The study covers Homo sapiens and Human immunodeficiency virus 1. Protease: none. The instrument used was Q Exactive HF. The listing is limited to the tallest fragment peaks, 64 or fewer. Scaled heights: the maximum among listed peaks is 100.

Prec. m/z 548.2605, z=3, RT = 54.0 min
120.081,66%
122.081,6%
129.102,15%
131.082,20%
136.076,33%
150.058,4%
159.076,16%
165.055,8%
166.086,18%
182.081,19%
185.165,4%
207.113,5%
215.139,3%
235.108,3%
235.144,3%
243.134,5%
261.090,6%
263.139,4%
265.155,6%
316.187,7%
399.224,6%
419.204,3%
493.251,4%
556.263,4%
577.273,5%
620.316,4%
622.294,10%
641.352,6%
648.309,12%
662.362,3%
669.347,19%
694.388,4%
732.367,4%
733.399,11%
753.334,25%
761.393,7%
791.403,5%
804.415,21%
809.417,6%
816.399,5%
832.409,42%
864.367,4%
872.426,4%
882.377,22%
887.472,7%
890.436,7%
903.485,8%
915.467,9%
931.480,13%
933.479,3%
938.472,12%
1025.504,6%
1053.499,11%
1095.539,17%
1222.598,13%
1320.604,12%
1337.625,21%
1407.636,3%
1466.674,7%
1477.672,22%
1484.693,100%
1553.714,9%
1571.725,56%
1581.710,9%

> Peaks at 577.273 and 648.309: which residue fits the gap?
They sit 71.036 apart, and that matches alanine (A) (residue mass 71.037).

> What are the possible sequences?
ASFDRAIEMERGNF
How sure: 99%
Alternatives: none found

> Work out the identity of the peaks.
y1 = 166.086, y4 = 493.251, y5 = 622.294, y6 = 753.334, y7 = 882.377, y10 = 1222.598, y11 = 1337.625, y12 = 1484.693, y13 = 1571.725, b2 = 159.076, b5 = 577.273, b6 = 648.309, b7 = 761.393, b8 = 890.436, b13 = 1477.672, y7-H2O = 864.367, y11-NH3 = 1320.604, y12-H2O = 1466.674, y13-H2O = 1553.714, b8-H2O = 872.426, a2 = 131.082, a6 = 620.316, a7 = 733.399, internal SF-CO = 207.113, internal IE-CO = 215.139, internal SF = 235.108, internal IE = 243.134, internal EM = 261.090, internal FDR = 419.204, imm F = 120.081

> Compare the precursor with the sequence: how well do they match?
The m/z calculates to 548.2596, so the error is +1.7 ppm.

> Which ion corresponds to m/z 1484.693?
m/z 1484.693, ion y12, the last 12 residues (FDRAIEMERGNF), charge 1+.

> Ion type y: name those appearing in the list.
y1, y4, y5, y6, y7, y10, y11, y12 and y13.

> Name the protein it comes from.
Heterogeneous nuclear ribonucleoprotein M (HNRNPM, P52272, Homo sapiens), residues 617 to 630.